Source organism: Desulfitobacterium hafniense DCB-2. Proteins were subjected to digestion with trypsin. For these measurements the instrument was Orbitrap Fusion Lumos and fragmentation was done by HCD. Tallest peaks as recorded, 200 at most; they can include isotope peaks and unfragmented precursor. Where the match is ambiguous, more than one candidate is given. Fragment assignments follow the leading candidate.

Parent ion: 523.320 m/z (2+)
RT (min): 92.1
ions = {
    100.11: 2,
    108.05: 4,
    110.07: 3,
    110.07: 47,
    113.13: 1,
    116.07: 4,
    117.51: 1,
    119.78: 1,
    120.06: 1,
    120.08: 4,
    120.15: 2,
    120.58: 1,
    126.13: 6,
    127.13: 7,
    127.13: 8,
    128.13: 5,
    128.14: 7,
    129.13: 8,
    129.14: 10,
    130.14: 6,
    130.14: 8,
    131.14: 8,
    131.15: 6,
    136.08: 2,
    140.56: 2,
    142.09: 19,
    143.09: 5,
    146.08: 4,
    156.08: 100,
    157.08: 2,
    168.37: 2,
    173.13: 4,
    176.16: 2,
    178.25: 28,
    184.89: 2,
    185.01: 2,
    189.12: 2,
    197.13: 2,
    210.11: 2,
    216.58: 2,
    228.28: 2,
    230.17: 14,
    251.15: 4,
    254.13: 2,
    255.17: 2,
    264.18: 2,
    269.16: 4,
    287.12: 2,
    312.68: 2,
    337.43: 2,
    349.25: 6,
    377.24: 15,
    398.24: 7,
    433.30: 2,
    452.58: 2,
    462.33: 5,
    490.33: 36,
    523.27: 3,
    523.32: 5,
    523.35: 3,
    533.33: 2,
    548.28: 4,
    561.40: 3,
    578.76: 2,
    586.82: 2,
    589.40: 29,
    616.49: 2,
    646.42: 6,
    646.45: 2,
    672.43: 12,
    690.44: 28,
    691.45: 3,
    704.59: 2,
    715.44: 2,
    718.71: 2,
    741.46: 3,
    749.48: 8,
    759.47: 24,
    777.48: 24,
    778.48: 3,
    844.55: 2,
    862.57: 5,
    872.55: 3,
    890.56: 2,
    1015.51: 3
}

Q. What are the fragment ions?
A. y1 +H 156.08; y2 +I 269.16; b1 +[+229.1629]-F 377.24; b2 +L 490.33; b3 +V 589.40; b4 +T 690.44; b5 +S 777.48; b6 +I 890.56; y2-H2O 251.15; b4-H2O 672.43; b5-H2O 759.47; b6-H2O 872.55; a1 349.25; a2 462.33; a3 561.40; a5 749.48; a6 862.57; prec^2 523.32; imm(H) 110.07; imm(F) 120.08; intact tag 230.17; reporter 126.13; reporter 127.13; reporter 127.13; reporter 128.13; reporter 128.14; reporter 129.13; reporter 129.14; reporter 130.14; reporter 130.14; reporter 131.14; reporter 131.15; y1 13C 157.08; b4 13C 691.45; b5 13C 778.48

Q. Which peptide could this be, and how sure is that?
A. [+229.1629]-FLVTSIH
Assignment confidence: very strong, 98%

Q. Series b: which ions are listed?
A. b1, b2, b3, b4, b5 and b6.

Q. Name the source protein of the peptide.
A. Chromosomal replication initiator protein DnaA (dnaA, B8FXW6), residues 80 to 86.

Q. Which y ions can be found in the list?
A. y1 and y2.